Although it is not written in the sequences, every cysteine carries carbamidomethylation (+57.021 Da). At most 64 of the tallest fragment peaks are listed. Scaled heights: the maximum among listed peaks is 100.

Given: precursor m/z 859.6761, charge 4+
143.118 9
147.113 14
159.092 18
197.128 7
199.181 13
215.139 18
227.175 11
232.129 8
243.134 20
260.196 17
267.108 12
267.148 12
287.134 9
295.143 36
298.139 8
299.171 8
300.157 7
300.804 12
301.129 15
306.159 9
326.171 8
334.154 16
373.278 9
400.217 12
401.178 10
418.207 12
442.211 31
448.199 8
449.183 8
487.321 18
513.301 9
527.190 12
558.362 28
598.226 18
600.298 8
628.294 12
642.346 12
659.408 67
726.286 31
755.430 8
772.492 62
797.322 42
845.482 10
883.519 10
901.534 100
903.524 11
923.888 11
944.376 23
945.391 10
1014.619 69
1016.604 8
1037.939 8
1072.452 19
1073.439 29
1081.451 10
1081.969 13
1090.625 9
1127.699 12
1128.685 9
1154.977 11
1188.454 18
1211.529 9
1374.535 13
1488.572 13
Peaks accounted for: y1 +K = 147.113, y2 +L = 260.196, y3 +I = 373.278, y4 +N = 487.321, y5 +A = 558.362, y6 +T = 659.408, y7 +I = 772.492, y8 +E = 901.534, y9 +I = 1014.619, y10 +L = 1127.699, b2 +HE = 267.108, b4 +EM = 527.190, b5 +A = 598.226, b6 +Q = 726.286, b7 +A = 797.322, b8 +F = 944.376, b9 +E = 1073.439, b10 +D = 1188.454, b11 +W = 1374.535, b12 +N = 1488.572, b15(2+) +KTE = 923.888, b17(2+) +LD = 1037.939, b18(2+) +S = 1081.451, b19(2+) +F = 1154.977, b20(2+) +L = 1211.529, y8-H2O = 883.519, b18-H2O(2+) = 1072.452, int. IT-H2O = 197.128, int. LI-CO = 199.181, int. IT = 215.139, int. LI = 227.175, int. EL = 243.134, int. TAN = 287.134, int. ANI = 299.171, int. WN = 301.129, int. ITAN = 400.217, int. AQAF = 418.207, W immonium = 159.092
Likeliest peptide: HEEMAQAFEDWNKTELDSFLIEITANILK
Confidence: 99%
Other candidates: none in contention
Elemental formula: C154H235N37O50S | Calculated mass: 3434.6704 Da | Precursor mass error: +1.4 ppm | Intensity explained: 73% | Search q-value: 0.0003 | Neutral mass: 3434.675 Da

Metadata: Sample from Rattus norvegicus. The sample: strain: Sprague-Dawley; material: liver; treatment: disulfiram; dose: 100 mg/kg body weight; medium: standard diet; time: 12 weeks. Proteins were subjected to digestion with trypsin. Spectra were recorded on Q Exactive using HCD fragmentation.